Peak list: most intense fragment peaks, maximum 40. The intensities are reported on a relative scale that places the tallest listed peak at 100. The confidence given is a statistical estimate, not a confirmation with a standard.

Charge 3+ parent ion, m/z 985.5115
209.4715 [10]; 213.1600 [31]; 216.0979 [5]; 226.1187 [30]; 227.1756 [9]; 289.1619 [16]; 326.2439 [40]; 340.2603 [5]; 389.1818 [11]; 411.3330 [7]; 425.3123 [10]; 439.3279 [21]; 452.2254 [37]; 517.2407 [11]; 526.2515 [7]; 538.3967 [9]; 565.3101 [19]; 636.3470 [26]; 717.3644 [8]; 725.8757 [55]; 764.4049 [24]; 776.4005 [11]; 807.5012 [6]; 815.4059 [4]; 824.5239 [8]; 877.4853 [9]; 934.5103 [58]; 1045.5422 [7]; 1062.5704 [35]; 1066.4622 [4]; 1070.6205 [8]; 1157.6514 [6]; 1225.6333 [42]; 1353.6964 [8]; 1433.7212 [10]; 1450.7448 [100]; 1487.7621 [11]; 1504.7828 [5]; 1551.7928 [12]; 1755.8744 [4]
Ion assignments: y2 at 289.1619, y3 at 452.2254, y4 at 565.3101, y5 at 636.3470, y6 at 764.4049, y7 at 877.4853, y8 at 934.5103, y9 at 1062.5704, y10 at 1225.6333, y11 at 1353.6964, y12 at 1450.7448, y12++ at 725.8757, y13 at 1551.7928, y13++ at 776.4005, y15 at 1755.8744, b2 at 213.1600, b3 at 326.2439, b4 at 439.3279, b5 at 538.3967, b8 at 824.5239, b14 at 1504.7828, y9-NH3 at 1045.5422, y12-NH3 at 1433.7212, y12-NH3++ at 717.3644, b8-NH3 at 807.5012, b14-NH3 at 1487.7621, a4 at 411.3330, NT internal at 216.0979, PQ internal at 226.1187, LL internal at 227.1756, LLI internal at 340.2603, PQY internal at 389.1818, PQYQ internal at 517.2407
Interpretation: VLLIVNTASQC[+57.0215]GFTPQYQGLQALYNR, probability 99%
Modifications: carbamidomethylation on C11; Intensity explained: 93%; Cleavages seen: 18 of 25; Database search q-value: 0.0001; From protein: Hydroperoxy fatty acid reductase gpx1 (gpx1, P74250); Neutral mass: 2953.513 Da

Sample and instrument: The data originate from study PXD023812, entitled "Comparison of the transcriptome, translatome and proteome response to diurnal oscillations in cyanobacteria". This one is from Synechocystis sp. PCC 6803 substr. GT-I. Sample details: strain: PCC 6803 substrain GT-I; material: cells; medium: BG-11; setting: turbidostat photobioreactor, artificial day-night light regime, 7% CO2. Protein cleavage by trypsin. Run on Q Exactive HF, fragmented with HCD.